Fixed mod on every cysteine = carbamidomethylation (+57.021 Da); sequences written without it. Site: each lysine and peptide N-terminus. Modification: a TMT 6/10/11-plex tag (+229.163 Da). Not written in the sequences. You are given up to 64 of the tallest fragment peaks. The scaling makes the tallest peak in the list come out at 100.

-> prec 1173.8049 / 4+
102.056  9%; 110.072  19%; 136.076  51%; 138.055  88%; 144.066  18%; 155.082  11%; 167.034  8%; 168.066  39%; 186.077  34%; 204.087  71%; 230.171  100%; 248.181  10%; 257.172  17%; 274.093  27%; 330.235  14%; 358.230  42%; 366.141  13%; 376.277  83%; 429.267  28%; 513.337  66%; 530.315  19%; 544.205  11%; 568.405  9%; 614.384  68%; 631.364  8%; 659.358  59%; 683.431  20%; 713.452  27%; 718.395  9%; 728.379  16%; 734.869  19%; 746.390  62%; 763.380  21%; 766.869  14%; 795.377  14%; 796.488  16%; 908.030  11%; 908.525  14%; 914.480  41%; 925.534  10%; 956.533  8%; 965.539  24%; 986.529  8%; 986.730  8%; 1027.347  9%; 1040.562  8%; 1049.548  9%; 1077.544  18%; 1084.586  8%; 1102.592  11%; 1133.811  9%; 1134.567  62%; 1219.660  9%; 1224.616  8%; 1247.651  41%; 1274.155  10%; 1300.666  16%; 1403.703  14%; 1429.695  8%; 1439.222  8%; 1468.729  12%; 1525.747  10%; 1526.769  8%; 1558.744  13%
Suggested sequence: QATESPAYGIPLKDGSEQTDEEAEGPFS[+79.9663]DDEM[+15.9949]VTHK (98%)
Chemical formula: C189[13C]12H311N45[15N]3O76PS | Calculated mass: 4691.1718 Da | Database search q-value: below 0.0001 | Protein: Receptor expression-enhancing protein 3 (Reep3, Q99KK1) | Observed mass: 4691.190 Da | Stretches of unproven order: P6-A7, P11-K13, G15-D20, E21-M32
Peak identities: 102.056 Imm-E; 110.072 Imm-H; 136.076 Imm-Y; 155.082 int GP; 230.171 cleaved tag; 257.172 y_2 2+; 330.235 a_1; 358.230 b_1; 376.277 y_1; 429.267 b_2; 513.337 y_2; 530.315 b_3; 568.405 int PLK; 614.384 y_3; 631.364 a_4; 659.358 b_4; 683.431 int PLKD; 713.452 y_4; 718.395 a_5; 728.379 b_5-H2O; 746.390 b_5; 766.869 y_11-H3PO4 2+; 795.377 y_12-H3PO4 2+; 796.488 y_5-CH4SO; 908.030 b_13 2+; 908.525 b_13 2+ isotope; 914.480 b_7; 925.534 y_6-CH4SO; 956.533 b_14-H2O 2+; 965.539 b_14 2+; 1040.562 y_7-CH4SO; 1049.548 a_8; 1077.544 b_8; 1134.567 b_9; 1219.660 a_10; 1247.651 b_10; 1274.155 b_20 2+

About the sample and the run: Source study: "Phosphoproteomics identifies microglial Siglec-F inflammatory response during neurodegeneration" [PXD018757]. The biological material was derived from Mus musculus. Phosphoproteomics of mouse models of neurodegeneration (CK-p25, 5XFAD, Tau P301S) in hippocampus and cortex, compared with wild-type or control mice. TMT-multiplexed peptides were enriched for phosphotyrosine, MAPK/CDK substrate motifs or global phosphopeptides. The sample: method: TMT labelled, phosphopeptide enrichment, LC-MS/MS. For digestion, trypsin was used. How were the ions fragmented? By HCD.